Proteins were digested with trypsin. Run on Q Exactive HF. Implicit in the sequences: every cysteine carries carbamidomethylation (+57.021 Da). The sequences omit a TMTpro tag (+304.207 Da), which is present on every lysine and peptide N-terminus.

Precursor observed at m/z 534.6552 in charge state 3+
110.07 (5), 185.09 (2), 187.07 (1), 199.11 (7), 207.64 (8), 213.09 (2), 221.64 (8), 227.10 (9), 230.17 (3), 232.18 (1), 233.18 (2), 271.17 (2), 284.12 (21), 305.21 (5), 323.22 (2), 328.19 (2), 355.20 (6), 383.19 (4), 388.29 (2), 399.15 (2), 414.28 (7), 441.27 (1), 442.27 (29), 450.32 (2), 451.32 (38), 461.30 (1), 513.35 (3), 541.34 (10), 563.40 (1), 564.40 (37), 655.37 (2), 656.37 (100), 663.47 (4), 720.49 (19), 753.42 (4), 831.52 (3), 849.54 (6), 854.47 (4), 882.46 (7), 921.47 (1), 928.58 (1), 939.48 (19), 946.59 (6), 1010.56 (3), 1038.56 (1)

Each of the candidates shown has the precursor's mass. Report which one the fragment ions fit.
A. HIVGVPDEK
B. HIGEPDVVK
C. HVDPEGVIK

C: HVDPEGVIK. b and y ions matched in the spectrum: 3 for A, 3 for B and 15 for C.

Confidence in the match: firm
Matched peaks: 451.32 y1 | 564.40 y2 | 663.47 y3 | 720.49 y4 | 849.54 y5 | 946.59 y6 | 442.27 b1 | 221.64 b1(2+) | 541.34 b2 | 271.17 b2(2+) | 656.37 b3 | 753.42 b4 | 882.46 b5 | 939.48 b6 | 1038.56 b7 | 831.52 y5-18 | 928.58 y6-18 | 921.47 b6-18 | 414.28 a1 | 513.35 a2 | 854.47 a5 | 1010.56 a7 | 185.09 internal DP-28 | 187.07 internal EG | 199.11 internal PE-28 | 213.09 internal DP | 227.10 internal PE | 284.12 internal PEG | 383.19 internal PEGV | 399.15 internal DPEG | 110.07 imm(H) | 305.21 cleaved tag